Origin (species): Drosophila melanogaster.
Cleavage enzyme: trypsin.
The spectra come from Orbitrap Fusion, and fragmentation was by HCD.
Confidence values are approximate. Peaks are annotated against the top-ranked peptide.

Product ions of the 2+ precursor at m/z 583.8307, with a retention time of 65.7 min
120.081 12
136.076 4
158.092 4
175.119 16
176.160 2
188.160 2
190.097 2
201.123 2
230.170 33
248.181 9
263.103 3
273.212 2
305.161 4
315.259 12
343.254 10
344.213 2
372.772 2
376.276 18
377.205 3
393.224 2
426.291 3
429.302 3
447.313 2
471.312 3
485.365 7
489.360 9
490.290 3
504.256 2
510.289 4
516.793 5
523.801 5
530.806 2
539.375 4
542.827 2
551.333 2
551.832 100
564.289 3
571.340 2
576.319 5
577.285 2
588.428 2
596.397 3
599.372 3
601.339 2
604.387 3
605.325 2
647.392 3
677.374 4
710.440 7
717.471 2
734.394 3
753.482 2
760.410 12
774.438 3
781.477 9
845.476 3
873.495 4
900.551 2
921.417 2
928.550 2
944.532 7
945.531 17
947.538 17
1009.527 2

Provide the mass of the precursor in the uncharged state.
1165.647 Da [(m/z − 1.00728) × 2].

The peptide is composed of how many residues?
Peptide length = 8 residues.

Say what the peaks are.
- 175.119: y1
- 393.224: y3
- 564.289: y5
- 677.374: y6
- 343.254: b1
- 490.290: b2
- 774.438: b5
- 845.476: b6
- 158.092: y1-17
- 305.161: y2-17
- 760.410: y7-64
- 426.291: b2-64
- 539.375: b3-64
- 596.397: b4-64
- 710.440: b5-64
- 781.477: b6-64
- 928.550: b7-64
- 315.259: a1
- 551.832: precursor-64^2
- 120.081: F immonium
- 230.170: cleaved tag

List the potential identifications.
{"(tmt)-LM(ox)IGNAFR": "confident, 99%"}

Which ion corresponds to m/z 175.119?
The ion at m/z 175.119 is y1, corresponding to the last residue (R), charge 1+.

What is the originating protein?
NADH dehydrogenase [ubiquinone] 1 alpha subcomplex subunit 1 (ND-MWFE, A8DYC4), residues 29 to 36; the same sequence is also encoded elsewhere (other genes: 1).